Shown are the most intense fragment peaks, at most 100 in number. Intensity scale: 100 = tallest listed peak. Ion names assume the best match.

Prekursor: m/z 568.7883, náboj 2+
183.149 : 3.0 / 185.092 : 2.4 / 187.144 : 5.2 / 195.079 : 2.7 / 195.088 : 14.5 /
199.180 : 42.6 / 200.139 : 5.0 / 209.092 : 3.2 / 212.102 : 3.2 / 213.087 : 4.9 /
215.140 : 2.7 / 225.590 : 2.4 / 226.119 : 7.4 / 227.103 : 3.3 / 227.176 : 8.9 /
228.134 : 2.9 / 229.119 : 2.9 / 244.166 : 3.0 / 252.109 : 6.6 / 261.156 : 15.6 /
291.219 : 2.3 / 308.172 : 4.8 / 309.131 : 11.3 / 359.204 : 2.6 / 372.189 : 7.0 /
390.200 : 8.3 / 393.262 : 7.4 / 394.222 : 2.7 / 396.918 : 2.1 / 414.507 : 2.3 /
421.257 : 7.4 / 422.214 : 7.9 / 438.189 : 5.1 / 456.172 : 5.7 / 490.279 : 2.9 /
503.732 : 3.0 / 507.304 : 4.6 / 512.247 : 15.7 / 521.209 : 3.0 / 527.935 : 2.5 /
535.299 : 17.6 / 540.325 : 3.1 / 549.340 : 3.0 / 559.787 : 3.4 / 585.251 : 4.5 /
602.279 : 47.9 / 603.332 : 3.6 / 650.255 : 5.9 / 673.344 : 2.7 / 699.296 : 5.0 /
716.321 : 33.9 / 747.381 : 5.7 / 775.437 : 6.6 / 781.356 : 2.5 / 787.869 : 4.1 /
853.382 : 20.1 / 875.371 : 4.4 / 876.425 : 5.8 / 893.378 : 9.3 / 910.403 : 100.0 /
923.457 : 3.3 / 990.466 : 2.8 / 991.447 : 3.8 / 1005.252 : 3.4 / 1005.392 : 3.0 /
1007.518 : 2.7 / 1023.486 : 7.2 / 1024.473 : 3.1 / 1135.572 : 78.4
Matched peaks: 261.156 [y(2) +NK] | 390.200 [y(3) +E] | 602.279 [y(5) +PD] | 716.321 [y(6) +N] | 853.382 [y(7) +H] | 910.403 [y(8) +G] | 1023.486 [y(9) +I] | 512.247 [y(9)(2+)] | 227.176 [b(2) +II] | 421.257 [b(4) +GH] | 535.299 [b(5) +N] | 747.381 [b(7) +PD] | 876.425 [b(8) +E] | 990.466 [b(9) +N] | 372.189 [y(3)-H2O] | 585.251 [y(5)-NH3] | 699.296 [y(6)-NH3] | 893.378 [y(8)-NH3] | 503.732 [y(9)-NH3(2+)] | 199.180 [a(2)] | 393.262 [a(4)] | 507.304 [a(5)] | 559.787 [parent-H2O(2+)] | 185.092 [int PD-CO] | 195.088 [int GH] | 212.102 [int NP] | 213.087 [int PD] | 252.109 [int HN] | 308.172 [int IGH] | 309.131 [int GHN] | 422.214 [int IGHN] | 456.172 [int NPDE]
Top candidate: IIGHNPDENK (99%)
Calculated monoisotopic mass: 1135.5622 Da | Error: -0.1 ppm | Share of listed intensity explained: 69% | Cleavages seen: 8 of 9 | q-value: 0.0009 | Protein match: Large ribosomal subunit protein uL2B (RPL2B, P0CX46) | Position in protein: 136-145 | Species: Saccharomyces cerevisiae | Observed mass: 1135.562 Da | Cleavage: one end was not made by the enzyme | Order not fixed by the main ion series: P6-D7

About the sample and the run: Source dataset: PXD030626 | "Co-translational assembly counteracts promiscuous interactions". Taxonomy: Saccharomyces cerevisiae. Sample conditions: material: affinity pull-down eluate. Peptides were produced with trypsin as the protease. Instrument | Orbitrap Fusion Lumos. Multiply charged fragments may be listed at their singly charged m/z, since the data were charge-deconvoluted.